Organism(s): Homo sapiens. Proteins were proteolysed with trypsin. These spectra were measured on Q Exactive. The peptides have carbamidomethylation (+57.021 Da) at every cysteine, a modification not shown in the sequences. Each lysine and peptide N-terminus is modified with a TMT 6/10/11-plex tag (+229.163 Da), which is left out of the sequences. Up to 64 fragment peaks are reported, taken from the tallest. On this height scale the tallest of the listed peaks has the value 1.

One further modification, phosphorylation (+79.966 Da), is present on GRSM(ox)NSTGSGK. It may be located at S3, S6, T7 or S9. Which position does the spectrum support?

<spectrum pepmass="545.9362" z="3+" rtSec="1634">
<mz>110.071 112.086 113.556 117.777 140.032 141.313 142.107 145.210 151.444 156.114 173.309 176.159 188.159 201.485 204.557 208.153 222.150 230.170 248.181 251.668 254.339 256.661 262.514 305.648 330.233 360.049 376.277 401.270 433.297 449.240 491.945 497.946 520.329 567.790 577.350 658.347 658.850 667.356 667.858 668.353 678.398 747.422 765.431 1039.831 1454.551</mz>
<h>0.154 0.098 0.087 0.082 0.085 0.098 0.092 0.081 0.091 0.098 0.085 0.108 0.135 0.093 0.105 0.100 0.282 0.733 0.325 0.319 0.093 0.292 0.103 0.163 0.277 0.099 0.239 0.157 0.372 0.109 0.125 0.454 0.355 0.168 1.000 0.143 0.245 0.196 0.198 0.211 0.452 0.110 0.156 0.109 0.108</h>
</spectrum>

A fit to b(3)++ at 305.648 and y(6) at 765.431 is obtained with S3 and not with S6. ion(s): b(3)++ at 305.648, y(5) at 678.398 and y(6) at 765.431 | fits: S3 | does not fit: T7. When tested against y(3) at 520.329, y(4) at 577.350 and y(5) at 678.398, the placement at S3 holds and the placement at S9 does not. The site is S3, that is, GRS(ph)M(ox)NSTGSGK.

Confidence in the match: 99%
Ion assignments:
577.350	y(4)
230.170	whole tag
678.398	y(5)
433.297	y(2)
520.329	y(3)
256.661	b(3)-H3PO4++
222.150	b(2)++
376.277	y(1)
305.648	b(3)++
765.431	y(6)
747.422	y(6)-H2O
112.086	imm(R-NH3)